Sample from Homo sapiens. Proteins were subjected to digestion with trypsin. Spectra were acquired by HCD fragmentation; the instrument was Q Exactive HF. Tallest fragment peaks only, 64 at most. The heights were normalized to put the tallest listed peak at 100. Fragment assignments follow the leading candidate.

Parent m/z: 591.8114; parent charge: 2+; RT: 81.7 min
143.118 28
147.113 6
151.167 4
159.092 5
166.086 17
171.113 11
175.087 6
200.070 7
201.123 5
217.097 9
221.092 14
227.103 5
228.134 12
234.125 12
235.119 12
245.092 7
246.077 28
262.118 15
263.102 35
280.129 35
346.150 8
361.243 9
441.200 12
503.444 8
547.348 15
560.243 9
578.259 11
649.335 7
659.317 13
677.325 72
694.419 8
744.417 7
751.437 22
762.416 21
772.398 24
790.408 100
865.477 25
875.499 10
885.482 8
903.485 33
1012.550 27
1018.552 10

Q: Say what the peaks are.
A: y1 +F at 166.086; y2 +N at 280.129; b2 +HP at 235.119; b5 +EVD at 578.259; b6 +V at 677.325; b7 +L at 790.408; b8 +I at 903.485; y2-H2O at 262.118; y2-NH3 at 263.102; b3-H2O at 346.150; b5-H2O at 560.243; b6-H2O at 659.317; b7-H2O at 772.398; b8-H2O at 885.482; a6 at 649.335; a7 at 762.416; a8 at 875.499; int(PE) at 227.103; int(IN) at 228.134; int(PEVD) at 441.200

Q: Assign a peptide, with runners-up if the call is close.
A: HPEVDVLINF - very high

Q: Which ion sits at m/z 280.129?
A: Peak at m/z 280.129, assigned y2: the last 2 residues (NF), charge 1+.

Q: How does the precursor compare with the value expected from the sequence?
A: That is an error of +0.1 ppm, since the calculated m/z is 591.8113.

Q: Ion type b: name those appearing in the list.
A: b2, b5, b6, b7 and b8.